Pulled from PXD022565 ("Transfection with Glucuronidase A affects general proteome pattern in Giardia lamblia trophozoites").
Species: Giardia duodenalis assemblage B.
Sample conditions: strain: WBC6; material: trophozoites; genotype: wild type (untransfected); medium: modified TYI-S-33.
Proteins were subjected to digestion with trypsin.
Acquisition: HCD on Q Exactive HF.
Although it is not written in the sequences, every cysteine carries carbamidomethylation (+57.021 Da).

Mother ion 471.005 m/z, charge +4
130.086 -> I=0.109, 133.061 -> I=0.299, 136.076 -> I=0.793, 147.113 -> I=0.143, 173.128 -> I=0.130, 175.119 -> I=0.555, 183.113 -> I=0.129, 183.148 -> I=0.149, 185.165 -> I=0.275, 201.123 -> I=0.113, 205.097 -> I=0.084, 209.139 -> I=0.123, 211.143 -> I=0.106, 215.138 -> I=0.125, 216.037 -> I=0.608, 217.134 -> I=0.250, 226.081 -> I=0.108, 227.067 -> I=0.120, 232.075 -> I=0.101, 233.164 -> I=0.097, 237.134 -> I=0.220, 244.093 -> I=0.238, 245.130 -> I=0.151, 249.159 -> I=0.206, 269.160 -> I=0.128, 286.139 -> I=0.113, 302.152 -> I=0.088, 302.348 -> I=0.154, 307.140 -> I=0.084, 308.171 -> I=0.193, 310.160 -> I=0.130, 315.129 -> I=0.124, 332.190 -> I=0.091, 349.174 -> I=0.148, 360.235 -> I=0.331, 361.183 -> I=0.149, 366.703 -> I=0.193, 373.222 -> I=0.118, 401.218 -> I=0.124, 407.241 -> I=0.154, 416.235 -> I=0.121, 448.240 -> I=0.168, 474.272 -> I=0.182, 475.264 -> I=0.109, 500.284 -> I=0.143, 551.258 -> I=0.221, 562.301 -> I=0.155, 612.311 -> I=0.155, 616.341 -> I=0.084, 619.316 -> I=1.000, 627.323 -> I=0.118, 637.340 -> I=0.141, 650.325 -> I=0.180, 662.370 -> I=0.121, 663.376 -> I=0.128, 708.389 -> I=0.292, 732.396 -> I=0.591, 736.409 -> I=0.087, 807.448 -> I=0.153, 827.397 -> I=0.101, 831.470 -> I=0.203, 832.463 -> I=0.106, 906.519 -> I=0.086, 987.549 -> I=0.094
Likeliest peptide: DQAVHVPFGVVLGSDGKR
How sure: firm, 99%
Mods: none
Molecular formula: C83H133N25O25
Monoisotopic mass: 1879.9904 Da
Bonds covered: 12 of 17
Order not fixed by the main ion series: D1-Q2, V4-H5, P7-F8, G9-V10, G16-K17
Assignments:
  175.119 y1+
  226.081 b2-H2O+
  227.067 b2-NH3+
  244.093 b2+
  302.152 internal-PFG
  308.171 internal-AVH
  310.160 y6++
  315.129 b3+
  360.235 y3+
  366.703 y7++
  401.218 internal-VPFG
  407.241 internal-AVHV
  416.235 y8++
  475.264 y4+
  500.284 internal-PFGVV
  551.258 b5+
  562.301 y5+
  616.341 y12++
  619.316 y6+
  650.325 b6+
  732.396 y7+
  831.470 y8+
  987.549 y10+